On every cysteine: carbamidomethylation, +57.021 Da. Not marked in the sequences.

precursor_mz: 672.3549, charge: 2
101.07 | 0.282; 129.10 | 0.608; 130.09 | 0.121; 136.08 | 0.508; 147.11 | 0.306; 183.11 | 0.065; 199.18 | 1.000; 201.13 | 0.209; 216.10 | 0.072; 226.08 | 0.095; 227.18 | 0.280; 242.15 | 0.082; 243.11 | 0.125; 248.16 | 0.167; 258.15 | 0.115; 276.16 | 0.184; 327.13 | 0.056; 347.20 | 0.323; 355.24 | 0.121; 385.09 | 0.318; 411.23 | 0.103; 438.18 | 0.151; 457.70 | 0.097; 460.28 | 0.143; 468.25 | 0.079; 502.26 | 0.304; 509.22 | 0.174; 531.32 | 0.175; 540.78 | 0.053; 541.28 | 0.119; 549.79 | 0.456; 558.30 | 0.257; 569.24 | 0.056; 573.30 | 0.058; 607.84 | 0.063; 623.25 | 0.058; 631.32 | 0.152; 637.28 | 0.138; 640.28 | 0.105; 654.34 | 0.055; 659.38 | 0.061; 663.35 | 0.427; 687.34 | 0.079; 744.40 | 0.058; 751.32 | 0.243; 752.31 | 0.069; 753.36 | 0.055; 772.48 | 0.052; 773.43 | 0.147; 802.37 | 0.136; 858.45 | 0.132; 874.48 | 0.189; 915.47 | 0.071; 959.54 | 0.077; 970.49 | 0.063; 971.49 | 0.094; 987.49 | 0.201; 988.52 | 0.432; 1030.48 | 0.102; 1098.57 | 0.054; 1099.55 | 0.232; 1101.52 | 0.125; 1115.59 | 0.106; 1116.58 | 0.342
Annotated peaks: 147.11 -> y1 | 248.16 -> y2 | 411.23 -> y3 | 631.32 -> y5 | 744.40 -> y6 | 858.45 -> y7 | 987.49 -> y8 | 1115.59 -> y9 | 558.30 -> y9++ | 607.84 -> y10++ | 129.10 -> y1-H2O | 130.09 -> y1-NH3 | 549.79 -> y9-NH3++ | 468.25 -> b4-H2O | 915.47 -> b8-H2O | 201.13 -> a2 | 663.35 -> precursor-H2O++ | 136.08 -> immonium Y
ID: EVKENLGYYTK
Posterior probability: 0.99
Theoretical neutral mass: 1342.6769 Da
Mass error: +13.7 ppm
Explained intensity: 35%
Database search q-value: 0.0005
Taxon: Carnobacterium divergens
Order taken from the database: G7-Y8
Probable co-eluting peptide: LIQNTNQALAEK (2+, m/z 671.88): 227.18 -> b2 | 276.16 -> y2 | 347.20 -> y3 | 355.24 -> b3 | 460.28 -> y4 | 531.32 -> y5 | 659.38 -> y6 | 773.43 -> y7 | 874.48 -> y8 | 988.52 -> y9 | 1116.58 -> y10

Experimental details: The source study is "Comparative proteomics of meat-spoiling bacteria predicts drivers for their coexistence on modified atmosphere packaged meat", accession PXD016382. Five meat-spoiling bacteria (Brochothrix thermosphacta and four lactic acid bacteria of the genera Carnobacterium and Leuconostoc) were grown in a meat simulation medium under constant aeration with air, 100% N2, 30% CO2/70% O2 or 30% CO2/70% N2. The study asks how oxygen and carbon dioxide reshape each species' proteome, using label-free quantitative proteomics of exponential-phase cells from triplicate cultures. Sample details: material: bacterial cells; medium: meat simulation medium; time: exponential growth phase. The digesting enzyme was trypsin. These are HCD spectra acquired on Q Exactive HF-X.